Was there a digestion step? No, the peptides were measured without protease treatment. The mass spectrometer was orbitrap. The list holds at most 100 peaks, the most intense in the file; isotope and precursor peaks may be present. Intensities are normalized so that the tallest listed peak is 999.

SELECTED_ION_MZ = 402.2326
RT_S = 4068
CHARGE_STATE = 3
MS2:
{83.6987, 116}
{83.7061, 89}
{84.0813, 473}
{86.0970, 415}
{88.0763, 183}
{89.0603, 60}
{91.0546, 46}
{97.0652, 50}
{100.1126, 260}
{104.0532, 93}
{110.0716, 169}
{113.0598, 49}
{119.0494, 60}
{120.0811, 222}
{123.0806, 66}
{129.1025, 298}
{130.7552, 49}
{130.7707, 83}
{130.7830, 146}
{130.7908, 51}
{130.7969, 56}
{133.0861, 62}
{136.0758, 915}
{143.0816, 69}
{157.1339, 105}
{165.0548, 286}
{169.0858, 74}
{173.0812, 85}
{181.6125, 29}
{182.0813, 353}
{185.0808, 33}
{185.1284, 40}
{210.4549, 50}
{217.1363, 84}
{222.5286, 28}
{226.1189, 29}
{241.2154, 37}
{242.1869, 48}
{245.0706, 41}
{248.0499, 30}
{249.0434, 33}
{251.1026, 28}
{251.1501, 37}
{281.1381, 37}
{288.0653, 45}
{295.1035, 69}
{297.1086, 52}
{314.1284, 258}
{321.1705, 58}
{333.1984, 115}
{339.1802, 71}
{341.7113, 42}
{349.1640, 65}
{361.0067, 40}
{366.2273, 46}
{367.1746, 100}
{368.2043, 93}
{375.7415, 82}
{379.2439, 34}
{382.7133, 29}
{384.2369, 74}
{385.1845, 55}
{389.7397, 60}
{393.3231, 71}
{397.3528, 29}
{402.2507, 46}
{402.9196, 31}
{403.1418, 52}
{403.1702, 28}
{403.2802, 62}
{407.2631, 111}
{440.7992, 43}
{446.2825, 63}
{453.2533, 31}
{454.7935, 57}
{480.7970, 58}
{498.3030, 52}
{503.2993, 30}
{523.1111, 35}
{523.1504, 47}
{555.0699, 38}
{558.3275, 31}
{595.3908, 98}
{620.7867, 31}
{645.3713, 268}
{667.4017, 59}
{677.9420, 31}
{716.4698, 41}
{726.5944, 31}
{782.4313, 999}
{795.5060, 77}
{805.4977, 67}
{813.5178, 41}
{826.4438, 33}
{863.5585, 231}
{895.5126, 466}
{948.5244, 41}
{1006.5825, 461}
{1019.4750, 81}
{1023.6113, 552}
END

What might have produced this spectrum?
KLHFRILDY
Confidence: 99%

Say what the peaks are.
182.0813,y1+ +Y
297.1086,y2+ +D
826.4438,y6+
242.1869,b2+ +KL
379.2439,b3+ +H
341.7113,b5++ +FR
795.5060,b6+ +I
454.7935,b7++ +L
1023.6113,b8+ +D
181.6125,b3-NH3++
333.1984,b5-NH3++
389.7397,b6-NH3++
446.2825,b7-NH3++
1006.5825,b8-NH3+
503.2993,b8-H2O++
498.3030,RILD internal
84.0813,Imm-K-NH3
86.0970,Imm-L/I
110.0716,Imm-H
120.0811,Imm-F
136.0758,Imm-Y

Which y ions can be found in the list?
y1, y2 and y6.